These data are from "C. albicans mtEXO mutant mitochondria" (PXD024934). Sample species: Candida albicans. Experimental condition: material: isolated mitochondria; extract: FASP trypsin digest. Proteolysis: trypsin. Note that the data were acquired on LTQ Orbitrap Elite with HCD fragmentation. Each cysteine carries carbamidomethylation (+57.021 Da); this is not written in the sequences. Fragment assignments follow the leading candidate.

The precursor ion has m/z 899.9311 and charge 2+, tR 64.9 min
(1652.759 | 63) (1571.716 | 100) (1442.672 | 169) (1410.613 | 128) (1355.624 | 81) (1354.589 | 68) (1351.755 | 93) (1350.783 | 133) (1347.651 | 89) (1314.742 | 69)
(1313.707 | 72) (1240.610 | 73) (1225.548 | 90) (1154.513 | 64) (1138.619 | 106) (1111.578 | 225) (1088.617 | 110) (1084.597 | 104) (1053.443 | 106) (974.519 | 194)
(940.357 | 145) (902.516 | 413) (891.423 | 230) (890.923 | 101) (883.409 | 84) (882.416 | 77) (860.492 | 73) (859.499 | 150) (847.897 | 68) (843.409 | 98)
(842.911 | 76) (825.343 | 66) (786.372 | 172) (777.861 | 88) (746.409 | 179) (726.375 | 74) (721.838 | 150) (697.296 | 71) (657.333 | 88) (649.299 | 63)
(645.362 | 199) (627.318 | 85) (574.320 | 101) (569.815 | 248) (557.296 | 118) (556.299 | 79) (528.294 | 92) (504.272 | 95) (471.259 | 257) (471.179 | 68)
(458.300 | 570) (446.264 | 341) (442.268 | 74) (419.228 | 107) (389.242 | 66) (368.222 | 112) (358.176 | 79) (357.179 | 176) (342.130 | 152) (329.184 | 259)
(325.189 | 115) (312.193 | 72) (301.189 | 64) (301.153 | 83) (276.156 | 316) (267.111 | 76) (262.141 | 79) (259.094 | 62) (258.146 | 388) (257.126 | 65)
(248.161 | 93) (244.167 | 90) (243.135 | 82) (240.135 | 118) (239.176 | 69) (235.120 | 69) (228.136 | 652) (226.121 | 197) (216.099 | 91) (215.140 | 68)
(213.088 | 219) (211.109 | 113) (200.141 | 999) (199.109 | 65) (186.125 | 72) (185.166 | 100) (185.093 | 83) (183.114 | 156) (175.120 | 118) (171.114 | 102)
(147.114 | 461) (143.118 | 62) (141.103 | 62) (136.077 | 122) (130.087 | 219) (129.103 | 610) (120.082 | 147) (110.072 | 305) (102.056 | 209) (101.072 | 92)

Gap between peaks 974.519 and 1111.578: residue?
With a residue mass of 137.059, histidine (H) matches the gap of 137.059.

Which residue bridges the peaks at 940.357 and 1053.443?
The distance between the peaks is 113.086, which fits the residue mass of leucine or isoleucine (L/I), 113.084.

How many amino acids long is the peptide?
16 amino acid residues.

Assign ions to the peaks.
y_1 +K at 147.11 | y_2 +E at 276.16 | y_3 +I at 389.24 | y_4 +G at 446.26 | y_5 +Q at 574.32 | y_6 +A at 645.36 | y_7 +T at 746.41 | y_8 +L at 859.50 | y_9 +D at 974.52 | y_10 +H at 1111.58 | y_10++ at 556.30 | y_11 +E at 1240.61 | y_12 +D at 1355.62 | y_13 +S at 1442.67 | y_13++ at 721.84 | y_14 +E at 1571.72 | y_14++ at 786.37 | y_15++ +L at 842.91 | b_2 +NL at 228.14 | b_3 +E at 357.18 | b_7 at 825.34 | b_8 +D at 940.36 | b_9 +L at 1053.44 | b_10 +T at 1154.51 | b_11 +A at 1225.55 | b_13 +QG at 1410.61 | b_15 +IE at 1652.76 | y_1-H2O at 129.10 | y_1-NH3 at 130.09 | y_2-H2O at 258.15 | y_5-NH3 at 557.30 | y_14-NH3++ at 777.86 | b_2-NH3 at 211.11 | b_13-NH3++ at 697.30 | a_2 at 200.14 | a_3 at 329.18 | parent-H2O++ at 890.92 | parent-NH3++ at 891.42 | internal-GI-CO at 143.12 | internal-GI at 171.11 | internal-LT at 215.14 | internal-LE at 243.14 | internal-AQG at 257.13 | internal-EH at 267.11 | internal-TAQ at 301.15 | internal-TAQG at 358.18 | Q immonium at 101.07 | E immonium at 102.06 | H immonium at 110.07 | y_15++ isotope at 843.41

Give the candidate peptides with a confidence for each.
NLESDEHDLTAQGIEK, high

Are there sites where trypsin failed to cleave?
Missed cleavages: none.